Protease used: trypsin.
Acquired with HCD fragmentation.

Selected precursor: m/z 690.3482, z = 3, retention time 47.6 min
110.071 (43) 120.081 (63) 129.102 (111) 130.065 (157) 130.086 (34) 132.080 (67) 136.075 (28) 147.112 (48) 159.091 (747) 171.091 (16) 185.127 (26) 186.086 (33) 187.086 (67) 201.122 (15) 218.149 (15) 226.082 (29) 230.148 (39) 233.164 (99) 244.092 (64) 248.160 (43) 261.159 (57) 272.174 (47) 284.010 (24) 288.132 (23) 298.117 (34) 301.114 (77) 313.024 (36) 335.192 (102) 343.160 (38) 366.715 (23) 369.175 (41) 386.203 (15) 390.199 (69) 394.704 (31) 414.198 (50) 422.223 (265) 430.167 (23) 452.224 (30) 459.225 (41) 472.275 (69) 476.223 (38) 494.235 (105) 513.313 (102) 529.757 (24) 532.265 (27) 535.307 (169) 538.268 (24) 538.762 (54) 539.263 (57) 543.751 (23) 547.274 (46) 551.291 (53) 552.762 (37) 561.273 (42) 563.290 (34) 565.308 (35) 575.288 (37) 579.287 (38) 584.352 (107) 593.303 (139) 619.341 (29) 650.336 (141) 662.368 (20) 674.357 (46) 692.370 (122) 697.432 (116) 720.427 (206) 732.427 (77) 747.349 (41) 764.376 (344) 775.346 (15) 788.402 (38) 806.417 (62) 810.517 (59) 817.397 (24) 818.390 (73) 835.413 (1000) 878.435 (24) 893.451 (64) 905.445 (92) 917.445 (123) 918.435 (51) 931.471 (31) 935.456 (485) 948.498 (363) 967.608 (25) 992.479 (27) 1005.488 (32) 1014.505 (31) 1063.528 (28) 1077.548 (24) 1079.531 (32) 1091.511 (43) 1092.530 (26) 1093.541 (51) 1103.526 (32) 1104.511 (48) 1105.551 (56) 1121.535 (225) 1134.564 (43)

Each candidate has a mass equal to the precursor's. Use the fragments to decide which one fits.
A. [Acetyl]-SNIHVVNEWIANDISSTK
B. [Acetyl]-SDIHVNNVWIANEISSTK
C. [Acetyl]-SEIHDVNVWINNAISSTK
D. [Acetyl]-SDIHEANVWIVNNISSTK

Best fit: A
Looking at matched b and y ions, we get 18 for A, 5 for B, 5 for C and 5 for D.

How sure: very strong
Labelled peaks:
- imm H, 110.071
- y1-H2O+, 129.102
- y1-NH3+, 130.086
- y1+, 147.112
- imm W, 159.091
- int. IA, 185.127
- int. AN, 186.086
- int. IS, 201.122
- b2-H2O+, 226.082
- y2-H2O+, 230.148
- b2+, 244.092
- y2+, 248.160
- int. AND, 301.114
- y3+, 335.192
- int. VNE, 343.160
- b7-H2O++, 394.704
- int. IAND, 414.198
- y4+, 422.223
- b8-H2O++, 459.225
- b4-H2O+, 476.223
- b4+, 494.235
- y5+, 535.307
- b9-NH3++, 552.762
- b9++, 561.273
- a5+, 565.308
- b5-H2O+, 575.288
- b5+, 593.303
- y6+, 650.336
- b6-H2O+, 674.357
- b6+, 692.370
- y7-NH3+, 747.349
- y7+, 764.376
- y14++, 788.402
- b7+, 806.417
- y8-H2O+, 817.397
- y8-NH3+, 818.390
- y8+, 835.413
- b8-H2O+, 917.445
- b8-NH3+, 918.435
- y9-NH3+, 931.471
- b8+, 935.456
- y9+, 948.498
- a9+, 1093.541
- b9-H2O+, 1103.526
- b9-NH3+, 1104.511
- b9+, 1121.535